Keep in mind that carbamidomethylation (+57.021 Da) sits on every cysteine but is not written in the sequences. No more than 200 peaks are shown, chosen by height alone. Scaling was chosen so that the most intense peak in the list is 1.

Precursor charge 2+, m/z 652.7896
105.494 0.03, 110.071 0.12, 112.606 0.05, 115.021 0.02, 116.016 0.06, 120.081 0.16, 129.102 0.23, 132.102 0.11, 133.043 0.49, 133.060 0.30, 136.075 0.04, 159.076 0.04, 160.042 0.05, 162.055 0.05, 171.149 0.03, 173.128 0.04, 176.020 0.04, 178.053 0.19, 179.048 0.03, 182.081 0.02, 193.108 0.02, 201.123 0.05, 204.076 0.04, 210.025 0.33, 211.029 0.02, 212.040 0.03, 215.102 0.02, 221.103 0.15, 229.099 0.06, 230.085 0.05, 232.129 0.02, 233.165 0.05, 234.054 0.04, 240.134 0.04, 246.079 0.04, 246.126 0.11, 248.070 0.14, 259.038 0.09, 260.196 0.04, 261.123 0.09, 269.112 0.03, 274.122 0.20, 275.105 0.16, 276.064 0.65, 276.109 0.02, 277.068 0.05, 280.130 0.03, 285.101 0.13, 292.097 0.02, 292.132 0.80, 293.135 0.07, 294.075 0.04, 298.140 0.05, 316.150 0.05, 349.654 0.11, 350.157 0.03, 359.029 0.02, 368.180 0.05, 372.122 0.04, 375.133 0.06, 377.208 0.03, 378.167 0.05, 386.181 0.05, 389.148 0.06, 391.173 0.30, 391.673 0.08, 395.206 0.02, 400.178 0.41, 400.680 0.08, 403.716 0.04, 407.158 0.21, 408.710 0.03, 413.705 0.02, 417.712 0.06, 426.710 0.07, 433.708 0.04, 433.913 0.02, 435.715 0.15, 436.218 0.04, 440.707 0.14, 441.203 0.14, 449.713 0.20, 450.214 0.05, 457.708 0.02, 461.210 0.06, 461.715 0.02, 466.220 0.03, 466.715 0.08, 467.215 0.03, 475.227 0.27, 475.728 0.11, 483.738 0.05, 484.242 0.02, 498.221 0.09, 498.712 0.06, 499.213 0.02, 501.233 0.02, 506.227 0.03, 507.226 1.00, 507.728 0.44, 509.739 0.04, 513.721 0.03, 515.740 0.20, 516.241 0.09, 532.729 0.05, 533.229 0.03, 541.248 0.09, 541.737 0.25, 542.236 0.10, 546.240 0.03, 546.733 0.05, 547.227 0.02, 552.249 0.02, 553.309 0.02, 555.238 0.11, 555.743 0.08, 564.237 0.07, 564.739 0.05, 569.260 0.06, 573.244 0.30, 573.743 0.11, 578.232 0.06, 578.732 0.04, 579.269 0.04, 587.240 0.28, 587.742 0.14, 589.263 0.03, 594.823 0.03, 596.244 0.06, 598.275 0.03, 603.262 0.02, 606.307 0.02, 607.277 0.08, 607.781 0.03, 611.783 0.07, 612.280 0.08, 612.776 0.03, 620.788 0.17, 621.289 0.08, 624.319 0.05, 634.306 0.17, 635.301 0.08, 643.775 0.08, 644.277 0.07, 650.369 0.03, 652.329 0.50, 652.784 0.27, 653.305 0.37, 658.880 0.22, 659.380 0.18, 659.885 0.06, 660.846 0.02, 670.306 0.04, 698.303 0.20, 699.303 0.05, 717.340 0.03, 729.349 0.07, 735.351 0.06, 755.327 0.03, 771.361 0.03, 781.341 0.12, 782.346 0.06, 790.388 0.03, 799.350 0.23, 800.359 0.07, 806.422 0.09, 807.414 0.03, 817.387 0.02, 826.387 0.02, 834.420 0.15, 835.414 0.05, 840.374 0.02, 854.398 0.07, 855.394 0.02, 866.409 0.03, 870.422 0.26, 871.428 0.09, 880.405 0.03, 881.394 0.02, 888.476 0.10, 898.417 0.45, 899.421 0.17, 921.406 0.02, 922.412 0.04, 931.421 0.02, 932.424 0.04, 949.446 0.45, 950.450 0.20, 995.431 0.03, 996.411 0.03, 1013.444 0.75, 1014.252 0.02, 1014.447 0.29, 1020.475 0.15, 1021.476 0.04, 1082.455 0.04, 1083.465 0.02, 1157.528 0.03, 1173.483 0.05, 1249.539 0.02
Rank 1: M[Oxidation]HRQETVDCL - firm
Calculated mass: 1303.5649 Da
Mass error: -0.2 ppm
Cleavages seen: 9 of 9
Cleavage: one end was not made by the enzyme
Order not shown by the fragments: none
Assigned peaks: b8²⁺ at 507.226; y2 at 292.132; b8 at 1013.444; internal DC at 276.064; immonium C(cam) at 133.043; b8-CH4SO at 949.446; b7 at 898.417; b8²⁺ M+1 at 507.728; b6²⁺ at 400.178; b6-H2O²⁺ at 391.173; b8 M+1 at 1014.447; b9²⁺ at 587.240; p²⁺ at 652.784; a7 at 870.422; b6 at 799.350; y3 at 407.158; b5 at 698.303; b7²⁺ at 449.713; y2-H2O at 274.122; b8-CH4SO M+1 at 950.450; b7 M+1 at 899.421; p-CH4SO²⁺ at 620.788; b5-CH4SO at 634.306; b7-CH4SO at 834.420; y8 at 1020.475; b2-CH4SO at 221.103; internal DC-CO at 248.070; b3 at 441.203; b9²⁺ M+1 at 587.742; b7-H2O²⁺ at 440.707; b2 at 285.101; immonium H at 110.071; b6-H2O at 781.341; y1 at 132.102; b5²⁺ at 349.654; a7 M+1 at 871.428; b8-H2O²⁺ at 498.221; p-CH4SO²⁺ M+1 at 621.289; b6²⁺ M+1 at 400.680; y5 at 607.277; b6-H2O²⁺ M+1 at 391.673; b6 M+1 at 800.359; y2 M+1 at 293.135; b4 at 569.260; b9-H2O²⁺ at 578.232; internal VDC at 375.133; b8-NH3²⁺ at 498.712; b6-H2O M+1 at 782.346; y3-H2O at 389.148; b6-CH4SO at 735.351; b7²⁺ M+1 at 450.214; b9 at 1173.483; internal TVD-H2O at 298.140; internal TV at 201.123; b5 M+1 at 699.303; internal DC M+1 at 277.068; internal TVD at 316.150; internal TV-CO at 173.128; y9²⁺ at 579.269; y8 M+1 at 1021.476; a5 at 670.306; b9-H2O²⁺ M+1 at 578.732; b5²⁺ M+1 at 350.157; b7-H2O at 880.405; y5-H2O at 589.263; y4 at 506.227; b8-NH3 at 996.411; y9 at 1157.528; b8-H2O at 995.431; b8-NH3²⁺ M+1 at 499.213; b7-NH3 at 881.394; internal VD at 215.102

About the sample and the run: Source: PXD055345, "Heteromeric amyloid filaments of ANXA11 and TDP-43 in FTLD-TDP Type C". Source species: Homo sapiens. The sample: material: prefrontal cortex, sarkosyl-insoluble filament extract; clinical group: FTLD-TDP type C; extract: sarkosyl-insoluble, chymotrypsin digest; fraction: 1. The enzyme used for digestion was chymotrypsin. Instrument: Q Exactive Plus, HCD.